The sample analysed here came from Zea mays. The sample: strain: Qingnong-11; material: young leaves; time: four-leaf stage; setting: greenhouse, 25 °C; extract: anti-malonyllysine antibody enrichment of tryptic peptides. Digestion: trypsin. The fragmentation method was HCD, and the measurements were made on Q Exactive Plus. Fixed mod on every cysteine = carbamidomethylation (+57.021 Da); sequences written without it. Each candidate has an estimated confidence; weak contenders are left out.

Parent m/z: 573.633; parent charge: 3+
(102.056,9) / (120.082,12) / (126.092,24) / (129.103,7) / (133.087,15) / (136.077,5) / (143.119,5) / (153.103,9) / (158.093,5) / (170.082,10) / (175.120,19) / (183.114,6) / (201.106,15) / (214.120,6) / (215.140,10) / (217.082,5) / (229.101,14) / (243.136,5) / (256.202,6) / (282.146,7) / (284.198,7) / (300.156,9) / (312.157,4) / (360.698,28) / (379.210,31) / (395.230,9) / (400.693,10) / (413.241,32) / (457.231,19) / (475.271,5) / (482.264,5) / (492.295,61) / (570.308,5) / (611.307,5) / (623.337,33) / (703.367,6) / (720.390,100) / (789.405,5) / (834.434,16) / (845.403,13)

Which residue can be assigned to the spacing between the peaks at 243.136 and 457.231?
Gap: 214.095 | Match: lysine (K) with malonylation | Residue mass: 214.095

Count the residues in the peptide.
Residues: 14.

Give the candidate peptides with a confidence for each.
IEK[Malonyl]LSEVNPMLGFR
Chance of being right: 0.99

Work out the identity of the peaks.
y1: 175.12
y3: 379.21
y4: 492.30
y5: 623.34
y6: 720.39
y6++: 360.70
y7: 834.43
b2: 243.14
b3: 457.23
y1-NH3: 158.09
y4-NH3: 475.27
y6-NH3: 703.37
a2: 215.14
internal PM-CO: 201.11
internal VN: 214.12
internal SE: 217.08
internal PM: 229.10
immonium E: 102.06
immonium F: 120.08

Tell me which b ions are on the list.
b2 and b3.

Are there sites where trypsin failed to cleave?
Missed cleavages: none.

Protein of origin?
Pyruvate, phosphate dikinase 1, chloroplastic (PPDK1, P11155), residues 729 to 742; it is shared, with other genes numbering 9.

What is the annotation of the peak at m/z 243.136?
Peak m/z 243.136 -> b2: the first 2 residues (IE), charge 1+.